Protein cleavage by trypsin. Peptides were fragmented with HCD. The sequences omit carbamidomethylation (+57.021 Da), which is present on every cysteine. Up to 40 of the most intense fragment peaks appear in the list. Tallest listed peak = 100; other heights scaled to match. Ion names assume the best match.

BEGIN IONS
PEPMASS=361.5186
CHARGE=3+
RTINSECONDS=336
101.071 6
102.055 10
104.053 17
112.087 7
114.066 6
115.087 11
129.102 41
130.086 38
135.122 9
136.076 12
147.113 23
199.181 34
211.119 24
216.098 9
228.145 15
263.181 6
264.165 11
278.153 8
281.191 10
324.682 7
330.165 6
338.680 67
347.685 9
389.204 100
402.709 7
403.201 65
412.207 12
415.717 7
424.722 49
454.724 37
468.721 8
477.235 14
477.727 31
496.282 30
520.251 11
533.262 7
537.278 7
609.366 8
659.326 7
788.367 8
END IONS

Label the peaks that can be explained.
102.055 imm. E; 104.053 imm. M; 112.087 imm. R-NH3; 129.102 y1-H2O; 130.086 y1-NH3; 136.076 imm. Y; 147.113 y1; 211.119 b2-NH3; 228.145 b2; 278.153 y2; 330.165 b5-NH3++; 338.680 b5++; 403.201 b6++; 468.721 b7++; 520.251 b4; 659.326 b5-NH3; 788.367 b6-NH3

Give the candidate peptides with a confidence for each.
ARYEREMK, confident

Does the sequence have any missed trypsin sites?
2, C-terminal to R2 and R5.

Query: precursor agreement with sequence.
The error is +0.1 ppm relative to the theoretical m/z of 361.5186.